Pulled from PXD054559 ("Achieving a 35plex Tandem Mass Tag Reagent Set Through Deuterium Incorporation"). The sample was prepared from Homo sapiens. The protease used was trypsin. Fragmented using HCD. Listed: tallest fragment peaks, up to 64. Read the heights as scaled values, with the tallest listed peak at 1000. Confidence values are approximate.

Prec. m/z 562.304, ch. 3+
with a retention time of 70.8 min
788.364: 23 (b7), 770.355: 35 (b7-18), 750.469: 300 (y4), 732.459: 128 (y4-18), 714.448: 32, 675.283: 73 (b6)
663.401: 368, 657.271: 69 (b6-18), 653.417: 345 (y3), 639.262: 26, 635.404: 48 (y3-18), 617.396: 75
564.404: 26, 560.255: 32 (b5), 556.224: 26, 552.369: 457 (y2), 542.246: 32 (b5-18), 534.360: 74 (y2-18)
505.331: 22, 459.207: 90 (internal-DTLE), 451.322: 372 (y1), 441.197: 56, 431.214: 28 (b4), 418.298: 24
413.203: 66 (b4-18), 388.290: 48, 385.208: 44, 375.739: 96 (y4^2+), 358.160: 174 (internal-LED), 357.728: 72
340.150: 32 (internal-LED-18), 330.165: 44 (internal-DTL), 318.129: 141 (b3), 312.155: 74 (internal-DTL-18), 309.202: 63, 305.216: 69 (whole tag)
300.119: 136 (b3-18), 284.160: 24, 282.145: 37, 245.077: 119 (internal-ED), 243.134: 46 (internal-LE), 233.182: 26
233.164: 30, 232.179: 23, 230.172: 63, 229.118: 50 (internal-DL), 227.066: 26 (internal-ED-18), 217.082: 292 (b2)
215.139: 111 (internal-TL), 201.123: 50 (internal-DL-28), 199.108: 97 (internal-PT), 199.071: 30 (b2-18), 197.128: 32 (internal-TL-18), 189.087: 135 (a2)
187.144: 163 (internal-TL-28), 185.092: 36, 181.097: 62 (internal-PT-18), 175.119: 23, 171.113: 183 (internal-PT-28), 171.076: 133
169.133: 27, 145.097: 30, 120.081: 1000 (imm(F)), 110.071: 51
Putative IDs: {"TDTLEDLFPTTK(tmtpro)": 0.99}
Mods: a TMTpro tag on K12
Elemental formula: C69[13C]7H122N14[15N]2O26
Calculated mass: 1683.8892 Da
Intensity explained: 79%
Cleavages seen: 10 of 11
Protein: X-ray repair cross-complementing protein 5 (XRCC5, P13010)
Protein positions: 470-481
Organism: Homo sapiens
Observed mass: 1683.890 Da
Order not fixed by the main ion series: T1-D2